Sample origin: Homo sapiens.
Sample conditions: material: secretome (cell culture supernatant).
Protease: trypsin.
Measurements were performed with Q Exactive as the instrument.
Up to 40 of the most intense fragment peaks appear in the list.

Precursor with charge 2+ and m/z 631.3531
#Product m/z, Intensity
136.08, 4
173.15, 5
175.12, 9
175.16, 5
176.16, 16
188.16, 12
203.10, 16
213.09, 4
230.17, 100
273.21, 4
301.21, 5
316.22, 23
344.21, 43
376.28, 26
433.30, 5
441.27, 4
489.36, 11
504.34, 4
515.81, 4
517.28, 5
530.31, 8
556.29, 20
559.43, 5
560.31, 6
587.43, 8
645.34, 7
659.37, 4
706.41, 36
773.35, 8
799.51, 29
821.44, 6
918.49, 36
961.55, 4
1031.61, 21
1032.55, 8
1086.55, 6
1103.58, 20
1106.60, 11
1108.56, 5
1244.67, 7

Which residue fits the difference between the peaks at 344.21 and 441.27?
The gap comes to 97.06. The residue that fits is proline (P), residue mass 97.05.

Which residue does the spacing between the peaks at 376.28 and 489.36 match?
The spacing comes out at 113.08. That corresponds to leucine or isoleucine (L/I), residue mass 113.08.

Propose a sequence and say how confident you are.
[TMT6plex]-NPDGC[Carbamidomethyl]LK[TMT6plex] (99%)

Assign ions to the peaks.
230.17: intact tag
344.21: b1
706.41: y4
918.49: y6
376.28: y1
316.22: a1
556.29: b3
489.36: y2
773.35: b5
821.44: y5
441.27: b2

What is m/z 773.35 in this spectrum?
The signal at m/z 773.35 is annotated b5: the first 5 residues (NPDGC), charge 1+.

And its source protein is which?
Basement membrane-specific heparan sulfate proteoglycan core protein (HSPG2, P98160), residues 917 to 923.

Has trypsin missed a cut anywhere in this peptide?
No, none.